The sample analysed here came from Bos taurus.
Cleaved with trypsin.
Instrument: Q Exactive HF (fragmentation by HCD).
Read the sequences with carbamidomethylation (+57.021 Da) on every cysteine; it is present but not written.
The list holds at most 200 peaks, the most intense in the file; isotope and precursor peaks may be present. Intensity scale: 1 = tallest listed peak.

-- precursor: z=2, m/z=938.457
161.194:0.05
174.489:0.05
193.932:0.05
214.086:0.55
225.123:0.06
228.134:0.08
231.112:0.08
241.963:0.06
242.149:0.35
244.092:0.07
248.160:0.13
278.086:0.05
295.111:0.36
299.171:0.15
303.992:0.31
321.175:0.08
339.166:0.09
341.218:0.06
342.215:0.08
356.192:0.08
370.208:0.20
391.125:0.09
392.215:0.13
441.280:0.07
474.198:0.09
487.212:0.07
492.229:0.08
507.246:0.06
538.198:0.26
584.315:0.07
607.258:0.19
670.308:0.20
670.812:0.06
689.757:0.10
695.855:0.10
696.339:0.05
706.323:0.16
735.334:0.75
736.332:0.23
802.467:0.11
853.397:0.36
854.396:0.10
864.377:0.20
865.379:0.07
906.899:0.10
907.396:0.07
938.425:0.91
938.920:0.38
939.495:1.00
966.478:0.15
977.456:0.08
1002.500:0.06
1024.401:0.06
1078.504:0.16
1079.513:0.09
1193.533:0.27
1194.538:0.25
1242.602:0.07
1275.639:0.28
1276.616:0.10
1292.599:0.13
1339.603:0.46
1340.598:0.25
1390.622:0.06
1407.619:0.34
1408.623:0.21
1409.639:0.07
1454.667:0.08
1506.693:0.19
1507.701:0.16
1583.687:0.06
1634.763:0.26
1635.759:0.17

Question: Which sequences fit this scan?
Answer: LQGAVDVDTLEPMDASSK, very high, 99%

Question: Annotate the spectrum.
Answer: 225.123: b2-NH3, 228.134: int GAV, 242.149: b2, 299.171: b3, 321.175: y3, 342.215: a4, 356.192: int QGAV, 370.208: b4, 392.215: y4, 507.246: y5, 735.334: y7, 736.332: y7 M+1, 864.377: y8, 865.379: y8 M+1, 977.456: y9, 1078.504: y10, 1079.513: y10 M+1, 1193.533: y11, 1194.538: y11 M+1, 1292.599: y12, 1390.622: y13-NH3, 1407.619: y13, 1408.623: y13 M+1, 1506.693: y14, 1507.701: y14 M+1, 1634.763: y16, 1635.759: y16 M+1
Likely interfering peptide: FM[+15.9949]QDPM[+15.9949]EIFVDDETK (2+, m/z 938.90): 248.160: y2, 295.111: b2, 492.229: y4, 538.198: b4, 607.258: y5, 706.323: y6, 853.397: y7, 966.478: y8, 1339.603: y11